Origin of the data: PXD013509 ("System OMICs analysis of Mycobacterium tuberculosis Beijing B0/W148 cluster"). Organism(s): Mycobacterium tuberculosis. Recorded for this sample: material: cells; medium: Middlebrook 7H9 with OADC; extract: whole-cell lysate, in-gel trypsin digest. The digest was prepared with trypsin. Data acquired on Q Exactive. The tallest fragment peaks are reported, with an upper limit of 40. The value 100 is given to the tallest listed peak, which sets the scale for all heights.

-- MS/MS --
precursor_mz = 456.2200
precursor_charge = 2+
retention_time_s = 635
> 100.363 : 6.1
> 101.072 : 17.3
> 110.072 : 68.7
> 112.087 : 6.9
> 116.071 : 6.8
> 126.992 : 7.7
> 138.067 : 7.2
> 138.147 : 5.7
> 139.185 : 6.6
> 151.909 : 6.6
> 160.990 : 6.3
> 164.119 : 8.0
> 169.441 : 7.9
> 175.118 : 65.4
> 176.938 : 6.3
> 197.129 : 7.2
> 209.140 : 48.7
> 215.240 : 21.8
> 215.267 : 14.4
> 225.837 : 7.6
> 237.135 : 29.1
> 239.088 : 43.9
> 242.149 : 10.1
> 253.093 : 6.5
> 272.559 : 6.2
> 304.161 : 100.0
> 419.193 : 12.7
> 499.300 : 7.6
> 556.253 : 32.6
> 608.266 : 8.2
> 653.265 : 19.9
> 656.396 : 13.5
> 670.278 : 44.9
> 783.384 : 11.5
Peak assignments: a2 = 101.072, imm(H) = 110.072, imm(R-17) = 112.087, y1 = 175.118, b3 = 242.149, internal-HD = 253.093, y2 = 304.161, y3 = 419.193, y4 = 556.253, y5-17 = 653.265, y5 = 670.278, y6 = 783.384
Top candidate: GALNHDER
Match confidence: 99%
Modified residues: none | Calculated mass: 910.4257 Da | Share of listed intensity explained: 58% | Cleavages seen: 6 of 7 | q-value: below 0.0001 | Protein match: DNA-directed RNA polymerase subunit beta' (rpoC, P9WGY7) | Position in protein: 763-770 | Organism: Mycobacterium tuberculosis | Observed mass: 910.425 Da | Residues whose order the peaks leave open: G1-A2